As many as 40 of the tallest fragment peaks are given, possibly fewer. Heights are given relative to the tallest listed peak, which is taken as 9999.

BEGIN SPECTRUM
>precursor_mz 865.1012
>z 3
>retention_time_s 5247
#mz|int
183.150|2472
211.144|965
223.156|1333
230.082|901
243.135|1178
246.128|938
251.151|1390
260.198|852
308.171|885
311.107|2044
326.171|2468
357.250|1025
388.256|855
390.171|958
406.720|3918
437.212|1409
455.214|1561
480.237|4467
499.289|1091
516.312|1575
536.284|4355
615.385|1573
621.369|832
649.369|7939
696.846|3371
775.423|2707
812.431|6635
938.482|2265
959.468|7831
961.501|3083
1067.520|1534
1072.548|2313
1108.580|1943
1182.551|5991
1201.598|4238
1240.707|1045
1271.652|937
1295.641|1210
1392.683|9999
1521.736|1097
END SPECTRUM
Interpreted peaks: 260.198 (y2), 388.256 (y3), 516.312 (y4), 615.385 (y5), 775.423 (y6), 938.482 (y7), 1067.520 (y8), 1182.551 (y9), 1295.641 (y10), 1392.683 (y11), 696.846 (y11²⁺), 1521.736 (y12), 308.171 (b3), 437.212 (b4), 536.284 (b5), 649.369 (b6), 812.431 (b7), 406.720 (b7²⁺), 959.468 (b8), 480.237 (b8²⁺), 1072.548 (b9), 1201.598 (b10), 499.289 (y4-NH3), 621.369 (a6), 183.150 (internal-PI-CO), 211.144 (internal-PI), 243.135 (internal-LE), 311.107 (internal-YM(+15.99)), 326.171 (internal-PID), 390.171 (internal-M(+15.99)IE), 455.214 (internal-EPID)
Call: HGLEVIYM(+15.99)IEPIDEYC(+57.02)VQQLK
Confidence in the match: 99%
Monoisotopic mass: 2592.2604 Da; Share of listed intensity explained: 88%; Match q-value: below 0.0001; Source protein: Heat shock protein HSP 90-alpha (Hsp90aa1, P07901); Position in protein: 515-535; Taxon: Mus musculus; Neutral mass: 2592.282 Da; Residues whose order the peaks leave open: H1-L3, L20-K21

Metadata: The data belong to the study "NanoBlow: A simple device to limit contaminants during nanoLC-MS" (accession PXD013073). The material is from Mus musculus. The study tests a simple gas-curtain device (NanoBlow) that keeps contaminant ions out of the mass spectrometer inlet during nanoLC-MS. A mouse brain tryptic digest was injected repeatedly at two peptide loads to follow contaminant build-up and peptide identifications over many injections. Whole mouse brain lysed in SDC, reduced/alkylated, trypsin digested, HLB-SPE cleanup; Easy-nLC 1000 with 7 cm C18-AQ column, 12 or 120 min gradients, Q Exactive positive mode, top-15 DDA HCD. Sample details: material: brain tryptic digest; dose: 100 ng peptide injected. Protein digestion was performed with trypsin. Run on Q Exactive, fragmented with HCD.